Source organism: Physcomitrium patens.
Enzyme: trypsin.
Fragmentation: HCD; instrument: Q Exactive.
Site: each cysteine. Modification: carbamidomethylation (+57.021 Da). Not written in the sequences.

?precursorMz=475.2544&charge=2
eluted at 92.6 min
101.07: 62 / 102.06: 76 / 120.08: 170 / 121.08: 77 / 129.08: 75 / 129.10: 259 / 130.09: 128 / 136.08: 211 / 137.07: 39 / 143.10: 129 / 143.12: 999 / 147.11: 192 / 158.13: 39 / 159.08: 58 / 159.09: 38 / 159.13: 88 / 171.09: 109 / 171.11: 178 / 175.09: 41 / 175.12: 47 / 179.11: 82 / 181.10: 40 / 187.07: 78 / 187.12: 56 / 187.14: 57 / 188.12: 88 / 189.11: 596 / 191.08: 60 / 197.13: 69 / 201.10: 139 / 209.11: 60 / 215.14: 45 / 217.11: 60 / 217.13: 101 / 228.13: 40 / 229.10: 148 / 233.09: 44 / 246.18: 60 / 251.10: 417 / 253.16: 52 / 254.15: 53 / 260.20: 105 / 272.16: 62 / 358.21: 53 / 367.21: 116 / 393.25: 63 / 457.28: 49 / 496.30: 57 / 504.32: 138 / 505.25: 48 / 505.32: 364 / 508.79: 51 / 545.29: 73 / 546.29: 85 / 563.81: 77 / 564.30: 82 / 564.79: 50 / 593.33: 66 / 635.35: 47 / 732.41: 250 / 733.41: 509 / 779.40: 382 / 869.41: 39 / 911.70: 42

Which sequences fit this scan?
- GLGEAEFVK [confident, 99%]

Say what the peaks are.
143.12 a2, 779.40 y7, 129.10 y1-H2O, 147.11 y1, 171.11 b2, 120.08 F immonium, 130.09 y1-NH3, 102.06 E immonium, 593.33 y5, 393.25 y3, 246.18 y2, 228.13 b3

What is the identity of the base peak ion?
m/z 143.12 represents a2, namely the first 2 residues (GL), charge 1+, minus CO.

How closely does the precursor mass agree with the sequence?
+2.7 ppm, based on a calculated m/z of 475.2531.

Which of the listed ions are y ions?
y1, y2, y3, y5 and y7.